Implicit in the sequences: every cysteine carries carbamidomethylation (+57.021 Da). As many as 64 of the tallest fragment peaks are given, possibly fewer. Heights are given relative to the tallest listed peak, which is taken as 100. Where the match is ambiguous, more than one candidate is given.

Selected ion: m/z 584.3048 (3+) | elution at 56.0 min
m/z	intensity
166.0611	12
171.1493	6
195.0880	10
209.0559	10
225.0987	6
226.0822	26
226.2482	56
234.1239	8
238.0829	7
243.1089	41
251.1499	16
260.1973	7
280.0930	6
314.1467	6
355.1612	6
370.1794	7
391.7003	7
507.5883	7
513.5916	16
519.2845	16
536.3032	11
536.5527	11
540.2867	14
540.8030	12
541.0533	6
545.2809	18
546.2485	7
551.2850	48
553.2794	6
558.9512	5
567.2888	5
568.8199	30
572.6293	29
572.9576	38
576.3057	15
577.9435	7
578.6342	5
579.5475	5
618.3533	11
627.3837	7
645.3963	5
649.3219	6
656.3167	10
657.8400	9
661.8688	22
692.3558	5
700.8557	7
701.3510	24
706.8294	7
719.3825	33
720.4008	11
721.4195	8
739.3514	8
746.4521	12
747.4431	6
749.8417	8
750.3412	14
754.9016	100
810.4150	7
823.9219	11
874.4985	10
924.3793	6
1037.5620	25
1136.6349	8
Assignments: {"b2-H2O+": 225.0987, "b2-NH3+": 226.0822, "b2+": 243.1089, "y2+": 260.1973, "b3+": 314.1467, "y8++": 519.2845, "y9++": 568.8199, "prec-NH3+++": 578.6342, "y10++": 618.3533, "y5-H2O+": 627.3837, "y5+": 645.3963, "y11++": 661.8688, "y12++": 719.3825, "y13++": 754.9016, "y14-NH3++": 810.4150, "y7+": 874.4985, "y8+": 1037.5620, "y9+": 1136.6349}
Hits:
1) NQADSVVYQTEKQLK (very strong, 99%)
Modifications: none
Molecular formula: C75H123N21O27
Theoretical neutral mass: 1749.8897 Da
Mass error: +1.6 ppm
Share of listed intensity explained: 39%
Bond coverage: 9 of 14
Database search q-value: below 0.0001
Order not shown by the fragments: N1-Q2, Q9-T10, E11-Q13, L14-K15

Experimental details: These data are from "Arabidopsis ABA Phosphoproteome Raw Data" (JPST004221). Origin (species): Arabidopsis thaliana. Sample details: strain: Col-0; genotype: wild type; material: shoot; treatment: abscisic acid (ABA); dose: 50 µM; time: 90 min; extract: phosphopeptide enrichment (HAMMOC). Protein digestion was performed with trypsin. How were the spectra acquired? On Q Exactive, using HCD.